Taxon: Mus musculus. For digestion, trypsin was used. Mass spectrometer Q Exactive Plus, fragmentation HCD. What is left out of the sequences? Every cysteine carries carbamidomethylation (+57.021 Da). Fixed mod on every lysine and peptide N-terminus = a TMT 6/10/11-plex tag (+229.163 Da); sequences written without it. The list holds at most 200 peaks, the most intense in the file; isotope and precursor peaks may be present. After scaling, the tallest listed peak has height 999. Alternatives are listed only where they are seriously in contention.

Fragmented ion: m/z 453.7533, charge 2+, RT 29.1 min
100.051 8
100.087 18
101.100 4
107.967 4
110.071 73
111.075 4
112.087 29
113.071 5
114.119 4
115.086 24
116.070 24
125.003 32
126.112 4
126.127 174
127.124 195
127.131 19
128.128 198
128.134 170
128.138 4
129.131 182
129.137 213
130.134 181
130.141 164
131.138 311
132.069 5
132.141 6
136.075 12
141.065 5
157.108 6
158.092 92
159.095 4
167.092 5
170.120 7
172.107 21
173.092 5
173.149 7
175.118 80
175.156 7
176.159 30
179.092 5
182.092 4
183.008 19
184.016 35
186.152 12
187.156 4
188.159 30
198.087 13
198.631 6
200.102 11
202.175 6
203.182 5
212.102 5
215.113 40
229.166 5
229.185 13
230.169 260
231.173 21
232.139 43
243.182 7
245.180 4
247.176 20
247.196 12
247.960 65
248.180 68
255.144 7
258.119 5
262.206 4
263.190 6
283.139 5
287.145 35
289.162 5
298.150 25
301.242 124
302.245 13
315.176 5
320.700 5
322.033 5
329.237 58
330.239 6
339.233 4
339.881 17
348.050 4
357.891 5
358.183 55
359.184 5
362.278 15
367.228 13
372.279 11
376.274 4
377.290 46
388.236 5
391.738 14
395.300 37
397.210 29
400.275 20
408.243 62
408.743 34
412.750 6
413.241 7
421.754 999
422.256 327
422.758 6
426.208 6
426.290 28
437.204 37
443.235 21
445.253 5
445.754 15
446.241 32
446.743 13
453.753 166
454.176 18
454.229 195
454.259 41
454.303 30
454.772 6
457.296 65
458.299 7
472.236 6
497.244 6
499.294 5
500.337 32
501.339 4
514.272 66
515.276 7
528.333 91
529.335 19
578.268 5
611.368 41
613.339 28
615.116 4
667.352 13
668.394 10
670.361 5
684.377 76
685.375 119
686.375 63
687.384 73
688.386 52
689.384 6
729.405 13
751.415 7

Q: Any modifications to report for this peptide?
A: Yes. To report: oxidation on M5.

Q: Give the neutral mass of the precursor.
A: Take the m/z, subtract 1.00728, multiply what remains by 2, and you get 905.492 Da.

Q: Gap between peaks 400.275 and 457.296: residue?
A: Taking the difference yields 57.021, in agreement with glycine (G), residue mass 57.021.

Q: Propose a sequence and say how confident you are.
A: VAGAM[Oxidation]GR 99%

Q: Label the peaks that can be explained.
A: 112.087 [immonium R-NH3], 126.127 [tag reporter], 127.124 [tag reporter], 127.131 [tag reporter], 128.128 [tag reporter], 128.134 [tag reporter], 128.138 [tag reporter], 129.131 [tag reporter], 129.137 [tag reporter], 130.134 [tag reporter], 130.141 [tag reporter], 131.138 [tag reporter], 132.141 [tag reporter isotope], 157.108 [y1-H2O], 158.092 [y1-NH3], 159.095 [y1-NH3 isotope], 175.118 [y1], 215.113 [y2-NH3], 230.169 [tag ion], 231.173 [tag ion isotope], 232.139 [y2], 301.242 [a1], 302.245 [a1 isotope], 315.176 [y3-CH4SO], 329.237 [b1], 330.239 [b1 isotope], 372.279 [a2], 400.275 [b2], 421.754 [parent-CH4SO^2], 422.256 [parent-CH4SO^2 isotope], 422.758 [parent-CH4SO^2 2nd isotope], 443.235 [y5-CH4SO], 453.753 [parent^2], 454.259 [parent^2 isotope], 457.296 [b3], 458.299 [b3 isotope], 500.337 [a4], 501.339 [a4 isotope], 514.272 [y6-CH4SO], 515.276 [y6-CH4SO isotope], 528.333 [b4], 529.335 [b4 isotope], 578.268 [y6], 611.368 [b5-CH4SO], 668.394 [b6-CH4SO]

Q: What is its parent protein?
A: SUN domain-containing protein 1 (Sun1, Q9D666), residues 332 to 338.

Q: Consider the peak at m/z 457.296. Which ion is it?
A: The signal at m/z 457.296 corresponds to b3, namely the first 3 residues (VAG), charge 1+.

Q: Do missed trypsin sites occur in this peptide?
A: Zero.

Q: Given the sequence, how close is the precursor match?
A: The theoretical value, m/z 453.7551, yields a relative error of -3.9 ppm.